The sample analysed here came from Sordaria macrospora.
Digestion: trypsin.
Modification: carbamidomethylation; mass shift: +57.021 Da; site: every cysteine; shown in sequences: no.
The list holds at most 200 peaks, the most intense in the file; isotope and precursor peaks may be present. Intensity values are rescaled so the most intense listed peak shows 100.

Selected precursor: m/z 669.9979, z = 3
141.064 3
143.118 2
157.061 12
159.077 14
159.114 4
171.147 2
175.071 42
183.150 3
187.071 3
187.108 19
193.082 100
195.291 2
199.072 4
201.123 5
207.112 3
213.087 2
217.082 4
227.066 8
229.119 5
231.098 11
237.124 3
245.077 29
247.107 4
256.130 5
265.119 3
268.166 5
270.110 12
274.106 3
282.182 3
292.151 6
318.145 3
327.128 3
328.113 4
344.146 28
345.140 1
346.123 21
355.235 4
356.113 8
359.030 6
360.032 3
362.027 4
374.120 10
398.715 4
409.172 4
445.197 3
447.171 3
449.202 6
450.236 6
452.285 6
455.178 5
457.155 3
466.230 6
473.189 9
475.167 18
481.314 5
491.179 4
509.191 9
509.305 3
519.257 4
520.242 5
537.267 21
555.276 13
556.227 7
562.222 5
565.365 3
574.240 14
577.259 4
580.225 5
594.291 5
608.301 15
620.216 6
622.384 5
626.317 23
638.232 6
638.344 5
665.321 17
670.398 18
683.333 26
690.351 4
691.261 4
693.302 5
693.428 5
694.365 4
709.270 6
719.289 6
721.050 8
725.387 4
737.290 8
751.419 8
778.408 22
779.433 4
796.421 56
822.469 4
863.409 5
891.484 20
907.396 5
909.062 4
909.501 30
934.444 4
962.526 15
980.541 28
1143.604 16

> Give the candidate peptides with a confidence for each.
ASEGPLAGILAYTEDEVVSS
Reliability: very strong

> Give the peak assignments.
141.064 b_2-H2O, 159.077 b_2, 159.114 int VS-CO, 175.071 y_2-H2O, 187.071 int EG, 187.108 int VS, 193.082 y_2, 199.072 int SE-H2O, 201.123 int EV-CO, 213.087 int TE-H2O, 217.082 int SE, 227.066 int ED-H2O, 229.119 int EV, 231.098 int TE, 237.124 int YT-CO, 245.077 int ED, 247.107 int YT-H2O, 265.119 int YT, 268.166 int GPL, 270.110 b_3-H2O, 282.182 int PLA, 292.151 y_3, 327.128 b_4-H2O, 328.113 int TED-H2O, 344.146 int DEV, 345.140 b_4, 346.123 int TED, 355.235 int LAGI, 374.120 int EDE, 452.285 int PLAGI, 473.189 int EDEV, 475.167 int TEDE, 509.191 int YTED, 537.267 b_6-H2O, 555.276 b_6, 608.301 b_7-H2O, 626.317 b_7, 665.321 b_8-H2O, 683.333 b_8, 778.408 b_9-H2O, 796.421 b_9, 891.484 b_10-H2O, 909.501 b_10, 962.526 b_11-H2O, 980.541 b_11, 1143.604 b_12